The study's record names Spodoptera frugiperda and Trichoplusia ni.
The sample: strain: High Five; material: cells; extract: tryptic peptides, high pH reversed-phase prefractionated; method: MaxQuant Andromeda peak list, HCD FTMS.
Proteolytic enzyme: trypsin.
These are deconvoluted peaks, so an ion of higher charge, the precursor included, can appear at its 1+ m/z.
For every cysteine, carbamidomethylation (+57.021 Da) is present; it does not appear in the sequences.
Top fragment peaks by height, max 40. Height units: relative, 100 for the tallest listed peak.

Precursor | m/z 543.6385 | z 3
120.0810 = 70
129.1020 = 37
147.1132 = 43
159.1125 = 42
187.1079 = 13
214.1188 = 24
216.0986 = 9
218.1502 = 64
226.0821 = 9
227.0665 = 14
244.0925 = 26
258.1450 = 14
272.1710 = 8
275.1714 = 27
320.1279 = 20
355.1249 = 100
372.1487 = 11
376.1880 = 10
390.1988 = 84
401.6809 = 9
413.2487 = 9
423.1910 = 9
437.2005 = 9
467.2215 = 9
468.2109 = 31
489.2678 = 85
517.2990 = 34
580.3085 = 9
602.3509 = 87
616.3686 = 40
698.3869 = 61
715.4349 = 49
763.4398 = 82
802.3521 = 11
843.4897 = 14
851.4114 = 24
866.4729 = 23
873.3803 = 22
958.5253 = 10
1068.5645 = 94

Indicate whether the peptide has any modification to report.
No modifications to list.

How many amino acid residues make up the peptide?
The peptide has 14 residues.

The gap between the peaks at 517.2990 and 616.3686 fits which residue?
The observed gap, 99.0696, agrees with the residue mass of valine (V), 99.0684.

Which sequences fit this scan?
{"VNLKQDPAFVEIQK": 0.99}

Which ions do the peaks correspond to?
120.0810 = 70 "Imm-F"
129.1020 = 37 "y1-H2O"
147.1132 = 43 "y1"
159.1125 = 42 "unknown"
187.1079 = 13 "unknown"
214.1188 = 24 "b2"
216.0986 = 9 "unknown"
218.1502 = 64 "unknown"
226.0821 = 9 "unknown"
227.0665 = 14 "unknown"
244.0925 = 26 "unknown"
258.1450 = 14 "y2-NH3"
272.1710 = 8 "unknown"
275.1714 = 27 "y2"
320.1279 = 20 "unknown"
355.1249 = 100 "unknown"
372.1487 = 11 "unknown"
376.1880 = 10 "internal FVE"
390.1988 = 84 "unknown"
401.6809 = 9 "unknown"
413.2487 = 9 "unknown"
423.1910 = 9 "unknown"
437.2005 = 9 "unknown"
467.2215 = 9 "unknown"
468.2109 = 31 "unknown"
489.2678 = 85 "unknown"
517.2990 = 34 "y4"
580.3085 = 9 "unknown"
602.3509 = 87 "unknown"
616.3686 = 40 "y5"
698.3869 = 61 "b6"
715.4349 = 49 "unknown"
763.4398 = 82 "y6"
802.3521 = 11 "unknown"
843.4897 = 14 "unknown"
851.4114 = 24 "unknown"
866.4729 = 23 "b8"
873.3803 = 22 "unknown"
958.5253 = 10 "unknown"
1068.5645 = 94 "unknown"

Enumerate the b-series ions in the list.
b2, b6 and b8.

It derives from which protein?
Glucose-6-phosphate isomerase (SFRICE_020782, A0A2H1W7Y5, Spodoptera frugiperda), residues 33 to 46; it is shared, with other genes numbering 3.

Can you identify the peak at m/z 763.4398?
At m/z 763.4398: y6, corresponding to the last 6 residues (FVEIQK), charge 1+.

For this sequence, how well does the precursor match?
Referenced to the computed m/z of 543.6384, the error is +0.2 ppm.